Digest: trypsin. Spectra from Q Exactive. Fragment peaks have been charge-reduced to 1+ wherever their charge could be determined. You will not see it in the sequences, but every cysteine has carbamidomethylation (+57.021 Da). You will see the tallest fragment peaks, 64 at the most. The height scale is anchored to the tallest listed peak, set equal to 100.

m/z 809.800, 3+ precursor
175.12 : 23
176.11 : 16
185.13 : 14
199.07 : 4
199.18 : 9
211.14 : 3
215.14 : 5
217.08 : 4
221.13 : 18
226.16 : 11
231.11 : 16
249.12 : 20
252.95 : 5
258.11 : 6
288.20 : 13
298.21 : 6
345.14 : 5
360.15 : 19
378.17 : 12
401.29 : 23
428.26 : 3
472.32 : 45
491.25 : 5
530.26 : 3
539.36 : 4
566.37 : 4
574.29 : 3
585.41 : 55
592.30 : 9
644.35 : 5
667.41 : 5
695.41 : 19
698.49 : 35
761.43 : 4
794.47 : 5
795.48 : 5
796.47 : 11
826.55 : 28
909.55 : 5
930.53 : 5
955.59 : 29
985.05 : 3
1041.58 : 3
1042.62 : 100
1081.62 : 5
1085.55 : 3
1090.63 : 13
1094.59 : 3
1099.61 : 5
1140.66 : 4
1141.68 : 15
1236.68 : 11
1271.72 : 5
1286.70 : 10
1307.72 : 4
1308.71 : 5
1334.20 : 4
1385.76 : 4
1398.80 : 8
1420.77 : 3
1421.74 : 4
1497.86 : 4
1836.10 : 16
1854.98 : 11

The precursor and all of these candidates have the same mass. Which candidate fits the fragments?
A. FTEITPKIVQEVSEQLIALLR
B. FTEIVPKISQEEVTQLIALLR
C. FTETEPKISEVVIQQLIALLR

Which one? A, FTEITPKIVQEVSEQLIALLR. Matched b and y fragment ions: 21 for A, 11 for B and 10 for C.

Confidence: 99%
Ion assignments:
175.12	y1
185.13	internal IA
199.07	internal SE-H2O
215.14	internal IT
217.08	internal SE
221.13	a2
226.16	internal PK
231.11	b2-H2O
249.12	b2
258.11	internal QE
288.20	y2
298.21	internal LIA
345.14	internal SEQ
360.15	b3-H2O
378.17	b3
401.29	y3
472.32	y4
491.25	b4
566.37	internal PKIVQ
574.29	b5-H2O
585.41	y5
592.30	b5
695.41	internal PKIVQE
698.49	y6
826.55	y7
909.55	y16-H2O²⁺
930.53	b8
955.59	y8
1042.62	y9
1081.62	y19-NH3²⁺
1140.66	y20²⁺
1141.68	y10
1286.70	b11
1385.76	b12
1398.80	y12
1497.86	y13
1836.10	y16